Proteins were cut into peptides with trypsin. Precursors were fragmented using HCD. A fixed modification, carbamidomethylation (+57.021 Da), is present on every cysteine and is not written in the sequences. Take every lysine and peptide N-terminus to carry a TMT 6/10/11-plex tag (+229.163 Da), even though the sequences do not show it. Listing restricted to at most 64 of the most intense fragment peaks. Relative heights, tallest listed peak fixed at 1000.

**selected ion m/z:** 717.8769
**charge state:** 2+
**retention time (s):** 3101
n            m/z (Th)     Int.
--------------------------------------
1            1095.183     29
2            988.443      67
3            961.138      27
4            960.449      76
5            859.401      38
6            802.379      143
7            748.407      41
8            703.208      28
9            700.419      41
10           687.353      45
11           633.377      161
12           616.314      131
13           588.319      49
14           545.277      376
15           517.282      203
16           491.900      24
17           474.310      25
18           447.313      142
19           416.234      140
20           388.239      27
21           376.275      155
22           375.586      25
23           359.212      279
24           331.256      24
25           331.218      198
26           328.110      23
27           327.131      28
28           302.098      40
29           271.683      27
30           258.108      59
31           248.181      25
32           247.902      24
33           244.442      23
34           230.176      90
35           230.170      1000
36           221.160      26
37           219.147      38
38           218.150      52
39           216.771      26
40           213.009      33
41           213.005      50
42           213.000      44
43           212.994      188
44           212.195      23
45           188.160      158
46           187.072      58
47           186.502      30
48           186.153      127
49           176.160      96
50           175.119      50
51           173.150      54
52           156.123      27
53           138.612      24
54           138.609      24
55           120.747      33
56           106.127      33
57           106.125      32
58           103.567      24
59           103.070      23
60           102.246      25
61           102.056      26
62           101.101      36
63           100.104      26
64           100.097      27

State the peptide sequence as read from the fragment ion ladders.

Since the precursor at m/z 717.8769 has charge 2+, its neutral mass is 1433.739 Da.

y ladder, read from the C-terminal end, beginning with water plus a proton (19.018):
y1 376.275: +357.257 = K(+229.16)
y2 447.313: +71.038 = A
y? 633.377: +186.064 = tentatively W, or A + D, or E + G, order unknown
y? 748.407: +115.030 = D
Step from the final y ion to the whole peptide (MH+): 686.34 = unidentified residues

b ions in order from the N-terminus, measured from a proton (1.007):
b1 359.212: +358.205 = E with the terminal +229.16
b2 416.234: +57.022 = G
b3 545.277: +129.043 = E
b4 616.314: +71.037 = A
b5 687.353: +71.039 = A
b6 802.379: +115.026 = D
b7 859.401: +57.022 = G
b8 988.443: +129.042 = E
Spacing between the final b ion and MH+ minus water: 428.29 = tentatively A + K(+229.16), order unknown

Peptide match EGEAADGEAK; calc. mass 1433.740 Da.

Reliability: secure, 99%
Labelled peaks: 376.28 is y1; 447.31 is y2; 633.38 is y4; 748.41 is y5; 359.21 is b1; 416.23 is b2; 545.28 is b3; 616.31 is b4; 687.35 is b5; 802.38 is b6; 859.40 is b7; 988.44 is b8; 331.22 is a1; 388.24 is a2; 517.28 is a3; 588.32 is a4; 960.45 is a8; 187.07 is GE internal; 258.11 is GEA internal; 302.10 is DGE internal; 102.06 is immonium E; 230.17 is cleaved tag